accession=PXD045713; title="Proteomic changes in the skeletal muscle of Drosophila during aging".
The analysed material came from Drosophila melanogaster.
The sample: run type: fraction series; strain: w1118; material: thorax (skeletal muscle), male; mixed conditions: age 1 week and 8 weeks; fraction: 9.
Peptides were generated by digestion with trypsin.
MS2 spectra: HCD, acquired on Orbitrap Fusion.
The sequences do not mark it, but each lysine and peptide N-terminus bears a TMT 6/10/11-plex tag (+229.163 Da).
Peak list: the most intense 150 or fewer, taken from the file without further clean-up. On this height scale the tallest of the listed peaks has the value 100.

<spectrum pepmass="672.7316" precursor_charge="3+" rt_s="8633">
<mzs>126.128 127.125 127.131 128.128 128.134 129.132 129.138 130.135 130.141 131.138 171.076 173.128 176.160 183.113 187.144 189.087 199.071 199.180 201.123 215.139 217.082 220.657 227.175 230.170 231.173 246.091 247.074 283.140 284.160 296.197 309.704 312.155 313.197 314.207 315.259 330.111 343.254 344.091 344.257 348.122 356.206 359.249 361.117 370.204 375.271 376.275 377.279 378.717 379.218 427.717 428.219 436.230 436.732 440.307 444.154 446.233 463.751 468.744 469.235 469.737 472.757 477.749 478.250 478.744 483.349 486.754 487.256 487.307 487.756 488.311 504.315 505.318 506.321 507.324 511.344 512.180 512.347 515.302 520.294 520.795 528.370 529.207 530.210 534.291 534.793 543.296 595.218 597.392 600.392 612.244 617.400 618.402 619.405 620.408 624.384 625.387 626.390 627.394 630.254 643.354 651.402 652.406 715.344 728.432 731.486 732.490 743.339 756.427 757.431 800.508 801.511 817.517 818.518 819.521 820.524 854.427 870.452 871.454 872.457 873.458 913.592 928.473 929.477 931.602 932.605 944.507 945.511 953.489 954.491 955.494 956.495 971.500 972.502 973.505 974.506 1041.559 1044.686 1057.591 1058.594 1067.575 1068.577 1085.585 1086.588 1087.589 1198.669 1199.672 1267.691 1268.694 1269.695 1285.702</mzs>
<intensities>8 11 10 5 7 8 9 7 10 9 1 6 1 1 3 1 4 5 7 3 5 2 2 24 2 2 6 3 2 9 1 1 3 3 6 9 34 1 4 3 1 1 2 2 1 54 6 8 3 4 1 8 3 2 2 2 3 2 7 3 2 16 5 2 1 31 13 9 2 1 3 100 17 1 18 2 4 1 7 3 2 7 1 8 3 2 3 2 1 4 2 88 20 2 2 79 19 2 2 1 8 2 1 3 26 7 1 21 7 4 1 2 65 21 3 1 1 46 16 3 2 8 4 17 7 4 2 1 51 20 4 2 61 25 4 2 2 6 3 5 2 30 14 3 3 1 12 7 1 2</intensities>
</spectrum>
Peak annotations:
mz,ion
376.275,y1
505.318,y2
618.402,y3
309.704,y3(2+)
731.486,y4
818.518,y5
931.602,y6
1044.686,y7
343.254,b1
440.307,b2
511.344,b3
625.387,b4
756.427,b5
871.454,b6
972.502,b7
1085.585,b8
1198.669,b9
1285.702,b10
359.249,y1-NH3
487.307,y2-H2O
600.392,y3-H2O
800.508,y5-H2O
913.592,y6-H2O
854.427,b6-NH3
954.491,b7-H2O
1067.575,b8-H2O
1267.691,b10-H2O
315.259,a1
483.349,a3
597.392,a4
728.432,a5
944.507,a7
1057.591,a8
173.128,IS-CO internal
183.113,IS-H2O internal
187.144,TL-CO internal
189.087,DT-CO internal
199.071,DT-H2O internal
199.180,LI-CO internal
201.123,IS internal
215.139,TL internal
217.082,DT internal
227.175,LI internal
246.091,NM internal
247.074,MD internal
283.140,PAN internal
296.197,LIS-H2O internal
314.207,LIS internal
330.111,MDT-H2O internal
348.122,MDT internal
361.117,NMD internal
529.207,PANMD internal
630.254,PANMDT internal
230.170,intact tag
126.128,reporter ion
127.125,reporter ion
127.131,reporter ion
128.128,reporter ion
128.134,reporter ion
129.132,reporter ion
129.138,reporter ion
130.135,reporter ion
130.141,reporter ion
131.138,reporter ion
231.173,intact tag iso1
344.257,b1 iso1
377.279,y1 iso1
488.311,y2-H2O iso1
506.321,y2 iso1
507.324,y2 iso2
512.347,b3 iso1
530.210,PANMD internal iso1
619.405,y3 iso1
620.408,y3 iso2
626.390,b4 iso1
627.394,b4 iso2
732.490,y4 iso1
757.431,b5 iso1
801.511,y5-H2O iso1
819.521,y5 iso1
820.524,y5 iso2
872.457,b6 iso1
873.458,b6 iso2
932.605,y6 iso1
945.511,a7 iso1
955.494,b7-H2O iso1
956.495,b7-H2O iso2
973.505,b7 iso1
974.506,b7 iso2
1058.594,a8 iso1
1068.577,b8-H2O iso1
1086.588,b8 iso1
1087.589,b8 iso2
1199.672,b9 iso1
1268.694,b10-H2O iso1
1269.695,b10-H2O iso2
Best hit: LPANMDTLISLIEK
Probability: 0.99
Mods: only the fixed ones
Calculated mass: 2015.1742 Da
Mass error: -0.6 ppm
Backbone bonds with an ion: 13 of 13
Observed mass: 2015.173 Da
Order taken from the database: none